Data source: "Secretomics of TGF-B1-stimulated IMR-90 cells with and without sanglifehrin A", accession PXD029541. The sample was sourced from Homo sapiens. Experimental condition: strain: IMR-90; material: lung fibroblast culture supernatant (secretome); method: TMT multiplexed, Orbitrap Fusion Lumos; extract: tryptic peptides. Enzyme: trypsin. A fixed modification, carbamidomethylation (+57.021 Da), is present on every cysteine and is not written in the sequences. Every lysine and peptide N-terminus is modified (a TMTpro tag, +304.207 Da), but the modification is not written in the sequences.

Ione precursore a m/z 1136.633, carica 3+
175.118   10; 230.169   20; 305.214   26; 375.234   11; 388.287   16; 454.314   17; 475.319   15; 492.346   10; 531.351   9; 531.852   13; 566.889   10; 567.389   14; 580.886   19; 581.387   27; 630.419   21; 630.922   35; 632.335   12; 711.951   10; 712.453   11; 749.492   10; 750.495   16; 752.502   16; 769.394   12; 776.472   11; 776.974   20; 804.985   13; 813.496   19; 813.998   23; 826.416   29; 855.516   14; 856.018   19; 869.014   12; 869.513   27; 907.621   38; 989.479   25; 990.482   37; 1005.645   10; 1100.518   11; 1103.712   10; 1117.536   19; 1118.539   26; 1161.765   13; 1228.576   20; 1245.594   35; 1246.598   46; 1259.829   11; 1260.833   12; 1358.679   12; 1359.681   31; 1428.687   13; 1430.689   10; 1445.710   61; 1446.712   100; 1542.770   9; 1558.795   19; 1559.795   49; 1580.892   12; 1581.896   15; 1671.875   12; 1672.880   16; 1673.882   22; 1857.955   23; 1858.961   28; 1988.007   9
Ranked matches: {"GLKPGVVYEGQLISIQQYGHQEVTR": "secure"}
PTMs: only the fixed ones | Formula: C141[13C]14H249N37[15N]4O44 | Share of listed intensity explained: 60% | Bond coverage: 20 of 24 | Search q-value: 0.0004 | Organism: Homo sapiens | Precursor neutral mass: 3406.877 Da
Fragment annotation: y12+ isotope 1446.712; y12+ 1445.710; y10+ isotope 1246.598; b3+ 907.621; y10+ 1245.594; y7+ 826.416; b6++ isotope 581.387; y9+ isotope 1118.539; intact tag 305.214; y8+ 989.479; y14+ 2nd isotope 1673.882; b7++ 630.419; b9++ isotope 776.974; y10-NH3+ 1228.576; y9+ 1117.536; y13+ 1558.795; b6++ 580.886; b3++ 454.314; y14+ isotope 1672.880; b2+ 475.319; b10++ 804.985; y12-NH3+ 1428.687; y14+ 1671.875; y5+ 632.335; b11++ 869.014; y6+ 769.394; b7+ isotope 1260.833; y11+ 1358.679; b9++ 776.472; b7+ 1259.829; y3+ 375.234; b8++ isotope 712.453; y9-NH3+ 1100.518; b8++ 711.951; y1+ 175.118; b5++ 531.351